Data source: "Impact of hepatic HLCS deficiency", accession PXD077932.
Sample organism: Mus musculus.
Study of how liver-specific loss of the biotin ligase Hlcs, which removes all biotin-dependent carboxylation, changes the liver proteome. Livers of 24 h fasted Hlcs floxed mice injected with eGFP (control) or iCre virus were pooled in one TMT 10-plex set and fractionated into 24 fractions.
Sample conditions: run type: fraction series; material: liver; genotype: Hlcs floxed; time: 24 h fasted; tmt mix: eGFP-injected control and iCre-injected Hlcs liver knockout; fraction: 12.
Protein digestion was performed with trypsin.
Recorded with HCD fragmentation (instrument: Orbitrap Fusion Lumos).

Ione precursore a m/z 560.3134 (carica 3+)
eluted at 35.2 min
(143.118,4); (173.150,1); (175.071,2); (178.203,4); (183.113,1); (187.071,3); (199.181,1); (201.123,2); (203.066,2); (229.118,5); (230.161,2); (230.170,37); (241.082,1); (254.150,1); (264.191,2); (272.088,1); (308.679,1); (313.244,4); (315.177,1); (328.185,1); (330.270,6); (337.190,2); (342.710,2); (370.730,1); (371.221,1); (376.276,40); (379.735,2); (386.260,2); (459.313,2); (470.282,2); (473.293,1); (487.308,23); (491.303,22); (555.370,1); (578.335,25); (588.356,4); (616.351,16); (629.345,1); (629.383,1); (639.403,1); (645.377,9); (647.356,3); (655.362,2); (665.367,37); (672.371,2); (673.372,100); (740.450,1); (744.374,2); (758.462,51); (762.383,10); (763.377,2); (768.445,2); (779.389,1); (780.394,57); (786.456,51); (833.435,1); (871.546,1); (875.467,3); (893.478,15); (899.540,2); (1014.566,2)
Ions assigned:
| m/z | ion |
|---|---|
| 376.276 | y(1) +K(+229.16) |
| 491.303 | y(2) +D |
| 578.335 | y(3) +S |
| 665.367 | y(4) +S |
| 780.394 | y(5) +D |
| 893.478 | y(6) +I |
| 487.308 | b(2) +K(+229.16)E |
| 616.351 | b(3) +E |
| 308.679 | b(3)++ |
| 673.372 | b(4) +G |
| 337.190 | b(4)++ |
| 786.456 | b(5) +I |
| 899.540 | b(6) +I |
| 1014.566 | b(7) +D |
| 473.293 | y(2)-H2O |
| 647.356 | y(4)-H2O |
| 762.383 | y(5)-H2O |
| 875.467 | y(6)-H2O |
| 470.282 | b(2)-NH3 |
| 655.362 | b(4)-H2O |
| 328.185 | b(4)-H2O++ |
| 768.445 | b(5)-H2O |
| 330.270 | a(1) |
| 459.313 | a(2) |
| 588.356 | a(3) |
| 645.377 | a(4) |
| 758.462 | a(5) |
| 871.546 | a(6) |
| 175.071 | int. SS |
| 187.071 | int. EG |
| 201.123 | int. ID-CO |
| 203.066 | int. DS |
| 229.118 | int. ID |
| 230.170 | whole tag |
Ranking:
1. K(+229.16)EEGIIDSSDK(+229.16) [likely, 75%]
2. (+229.16)-KEEGIIDSSDK(+229.16) [unlikely, 20%]
Positional isomers that this scan does not fully resolve.
From protein: Eukaryotic translation initiation factor 5 (Eif5, P59325)
Location: 249-259
Precursor neutral mass: 1677.918 Da